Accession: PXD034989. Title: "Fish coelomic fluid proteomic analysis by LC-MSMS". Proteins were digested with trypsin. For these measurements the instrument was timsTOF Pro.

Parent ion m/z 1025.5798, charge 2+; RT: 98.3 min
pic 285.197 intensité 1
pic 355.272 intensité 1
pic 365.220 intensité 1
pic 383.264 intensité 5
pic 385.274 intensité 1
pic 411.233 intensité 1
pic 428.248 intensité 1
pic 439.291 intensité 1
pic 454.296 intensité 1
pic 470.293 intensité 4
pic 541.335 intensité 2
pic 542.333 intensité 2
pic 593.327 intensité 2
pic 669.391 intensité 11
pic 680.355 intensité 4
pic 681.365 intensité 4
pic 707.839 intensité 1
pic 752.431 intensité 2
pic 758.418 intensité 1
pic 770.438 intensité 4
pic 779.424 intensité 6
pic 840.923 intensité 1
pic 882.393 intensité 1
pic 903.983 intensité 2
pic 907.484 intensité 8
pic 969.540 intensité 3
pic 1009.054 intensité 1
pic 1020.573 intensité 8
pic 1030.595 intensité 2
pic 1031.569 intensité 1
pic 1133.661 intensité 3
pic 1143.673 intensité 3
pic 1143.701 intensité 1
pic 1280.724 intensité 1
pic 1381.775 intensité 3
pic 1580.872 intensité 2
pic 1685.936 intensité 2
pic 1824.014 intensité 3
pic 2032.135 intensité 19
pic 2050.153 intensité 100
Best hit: IIGVSAQTFILQVSDLAFK (high)
Modified residues: none | Monoisotopic mass: 2049.1510 Da | Mass error: -2.9 ppm | Intensity explained: 80% | Bond coverage: 13 of 18 | Observed mass: 2049.145 Da
Annotated peaks:
m/z 365.220: y3
m/z 383.264: b4
m/z 428.248: int(LQVS)
m/z 470.293: b5
m/z 541.335: b6
m/z 593.327: y5
m/z 669.391: b7
m/z 680.355: y6
m/z 752.431: b8-18
m/z 770.438: b8
m/z 779.424: y7
m/z 903.983: y17-17^2+
m/z 907.484: y8
m/z 1020.573: y9
m/z 1030.595: b10
m/z 1133.661: y10
m/z 1143.673: b11
m/z 1280.724: y11
m/z 1381.775: y12
m/z 1580.872: y14
m/z 1685.936: b16
m/z 1824.014: y17
m/z 2050.153: p